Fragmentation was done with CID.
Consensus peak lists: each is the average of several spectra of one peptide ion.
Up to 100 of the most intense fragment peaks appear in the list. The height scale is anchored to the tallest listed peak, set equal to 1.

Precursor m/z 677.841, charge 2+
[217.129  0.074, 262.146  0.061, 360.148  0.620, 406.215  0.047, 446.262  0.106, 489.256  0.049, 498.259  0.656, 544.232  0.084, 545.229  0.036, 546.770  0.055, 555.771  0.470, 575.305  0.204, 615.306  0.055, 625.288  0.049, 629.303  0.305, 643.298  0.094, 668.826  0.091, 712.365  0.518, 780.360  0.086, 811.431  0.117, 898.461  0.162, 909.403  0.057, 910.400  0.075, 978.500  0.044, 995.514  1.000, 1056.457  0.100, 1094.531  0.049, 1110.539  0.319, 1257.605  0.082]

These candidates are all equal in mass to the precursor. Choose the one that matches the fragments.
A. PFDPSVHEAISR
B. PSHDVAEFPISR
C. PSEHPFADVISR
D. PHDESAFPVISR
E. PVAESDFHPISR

A

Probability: 0.99
Annotation: [(995.514, "y9+"), (498.259, "y9++"), (360.148, "b3+"), (712.365, "y6+"), (555.771, "y10++"), (1110.539, "y10+"), (629.303, "y11++"), (575.305, "y5+"), (898.461, "y8+"), (811.431, "y7+"), (446.262, "y4+"), (643.298, "b6+"), (668.826, "parent-H2O++"), (780.360, "b7+"), (544.232, "b5+"), (1257.605, "y11+"), (217.129, "a2+"), (262.146, "y2+"), (909.403, "b8+"), (546.770, "y10-H2O++"), (615.306, "a6+"), (489.256, "y9-H2O++"), (625.288, "b6-H2O+"), (406.215, "y7++"), (545.229, "b5+ 13C")]